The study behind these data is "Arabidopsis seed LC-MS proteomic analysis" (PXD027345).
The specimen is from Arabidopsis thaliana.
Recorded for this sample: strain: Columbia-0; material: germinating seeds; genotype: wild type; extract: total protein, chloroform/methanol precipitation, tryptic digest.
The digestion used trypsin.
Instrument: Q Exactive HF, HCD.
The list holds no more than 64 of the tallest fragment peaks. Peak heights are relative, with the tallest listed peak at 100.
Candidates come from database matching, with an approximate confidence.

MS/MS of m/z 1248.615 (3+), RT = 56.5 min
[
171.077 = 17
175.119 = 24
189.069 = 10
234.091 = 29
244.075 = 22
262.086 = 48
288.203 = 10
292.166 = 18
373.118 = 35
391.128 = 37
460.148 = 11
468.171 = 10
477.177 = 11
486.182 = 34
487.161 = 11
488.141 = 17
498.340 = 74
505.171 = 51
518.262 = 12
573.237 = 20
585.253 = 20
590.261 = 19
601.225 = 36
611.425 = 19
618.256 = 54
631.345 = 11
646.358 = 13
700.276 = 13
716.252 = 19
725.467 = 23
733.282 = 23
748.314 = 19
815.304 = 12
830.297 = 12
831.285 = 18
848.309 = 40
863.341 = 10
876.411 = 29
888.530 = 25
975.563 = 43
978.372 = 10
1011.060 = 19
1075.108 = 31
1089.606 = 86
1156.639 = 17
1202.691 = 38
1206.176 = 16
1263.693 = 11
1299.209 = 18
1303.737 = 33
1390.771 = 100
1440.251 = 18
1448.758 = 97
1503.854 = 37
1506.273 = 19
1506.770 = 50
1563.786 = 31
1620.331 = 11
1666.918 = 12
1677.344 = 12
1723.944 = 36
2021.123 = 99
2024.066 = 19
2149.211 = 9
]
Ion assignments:
mz,ion
175.12,y1 +R
288.20,y2 +L
498.34,y4 +PI
611.43,y5 +L
725.47,y6 +N
888.53,y7 +Y
975.56,y8 +S
1089.61,y9 +N
1202.69,y10 +L
1303.74,y11 +T
1390.77,y12 +S
1503.85,y13 +I
1666.92,y14 +Y
1723.94,y15 +G
2021.12,y18 +PSL
1011.06,y18^2
2149.21,y19 +K
1075.11,y19^2
1156.64,y20^2 +Y
1206.18,y21^2 +V
1263.69,y22^2 +D
1299.21,y23^2 +A
1448.76,y26^2 +PSD
1506.27,y27^2 +D
1563.79,y28^2 +D
1620.33,y29^2 +L
1677.34,y30^2 +N
262.09,b2 +C[Carbamidomethyl]T
391.13,b3 +E
505.17,b4 +N
618.26,b5 +L
733.28,b6 +D
848.31,b7 +D
1440.25,y26-NH3^2
244.08,b2-H2O
373.12,b3-H2O
487.16,b4-H2O
488.14,b4-NH3
601.23,b5-NH3
716.25,b6-NH3
830.30,b7-H2O
831.29,b7-NH3
234.09,a2
477.18,a4
590.26,a5
292.17,int YK
486.18,int PSDAD
518.26,int PSLGY
585.25,int PSDADV
631.35,int PSLGYI
1506.77,y27^2 13C
Peptide candidates:
- C[Carbamidomethyl]TENLDDPSDADVYKPSLGYISTLNSYNLPILR: confident
Mods: carbamidomethylation on C1
Molecular formula: C164H255N41O57S
Share of listed intensity explained: 89%
Bonds covered: 26 of 32
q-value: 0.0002
Source protein: 12S seed storage protein CRB (CRB, P15456)
Location: 280-312
Organism: Arabidopsis thaliana
Neutral mass: 3742.823 Da
Residues whose order the peaks leave open: C1-T2, P8-D10, P16-L18, P30-I31